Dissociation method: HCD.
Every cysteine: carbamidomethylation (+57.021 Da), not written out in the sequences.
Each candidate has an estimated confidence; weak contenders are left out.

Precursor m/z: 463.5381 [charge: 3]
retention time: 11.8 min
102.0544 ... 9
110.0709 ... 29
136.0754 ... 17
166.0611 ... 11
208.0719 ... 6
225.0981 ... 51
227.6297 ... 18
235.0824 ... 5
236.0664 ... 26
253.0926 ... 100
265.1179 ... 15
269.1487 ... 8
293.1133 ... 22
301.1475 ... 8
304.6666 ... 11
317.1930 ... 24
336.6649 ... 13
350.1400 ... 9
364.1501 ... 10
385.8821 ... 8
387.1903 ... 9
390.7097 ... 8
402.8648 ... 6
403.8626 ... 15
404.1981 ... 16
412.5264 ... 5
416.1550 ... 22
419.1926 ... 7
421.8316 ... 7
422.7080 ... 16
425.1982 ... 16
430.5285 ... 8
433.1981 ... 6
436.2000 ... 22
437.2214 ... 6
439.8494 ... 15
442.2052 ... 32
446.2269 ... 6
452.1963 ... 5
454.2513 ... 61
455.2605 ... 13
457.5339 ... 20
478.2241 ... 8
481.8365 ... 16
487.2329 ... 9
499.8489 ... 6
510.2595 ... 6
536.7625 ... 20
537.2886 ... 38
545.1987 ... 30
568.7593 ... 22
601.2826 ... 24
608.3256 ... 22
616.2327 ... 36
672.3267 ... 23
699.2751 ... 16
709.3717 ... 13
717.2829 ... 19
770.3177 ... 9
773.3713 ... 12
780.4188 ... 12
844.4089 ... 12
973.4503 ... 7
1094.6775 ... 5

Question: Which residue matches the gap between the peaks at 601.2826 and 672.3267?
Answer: Measured gap 71.0441 versus residue mass 71.0371: a match to alanine (A).

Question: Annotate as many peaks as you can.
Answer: y(3)+ (317.1930), y(4)+ (454.2513), y(4)++ (227.6297), y(5)+ (601.2826), y(5)++ (301.1475), y(6)+ (672.3267), y(6)++ (336.6649), y(7)+ (773.3713), y(7)++ (387.1903), y(8)+ (844.4089), y(8)++ (422.7080), y(9)+ (973.4503), y(9)++ (487.2329), y(10)++ (568.7593), y(11)+++ (425.1982), b(2)+ (253.0926), b(3)+ (416.1550), b(4)+ (545.1987), b(5)+ (616.2327), b(6)+ (717.2829), y(4)-NH3+ (437.2214), y(5)-CH4SO+ (537.2886), y(5)-CH4SO++ (269.1487), y(6)-CH4SO+ (608.3256), y(6)-CH4SO++ (304.6666), y(7)-CH4SO+ (709.3717), y(8)-CH4SO++ (390.7097), y(9)-H2O++ (478.2241), y(10)-CH4SO++ (536.7625), b(2)-H2O+ (235.0824), b(6)-H2O+ (699.2751), b(6)-H2O++ (350.1400), b(7)-H2O+ (770.3177), a(2)+ (225.0981), precursor-CH4SO+++ (442.2052), precursor-H2O+++ (457.5339), internal-YE-CO (265.1179), internal-YE (293.1133), internal-YEA (364.1501), immonium E (102.0544), immonium H (110.0709), immonium Y (136.0754)

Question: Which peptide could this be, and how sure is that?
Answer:
1. DHYEATAM(ox)HRAA, secure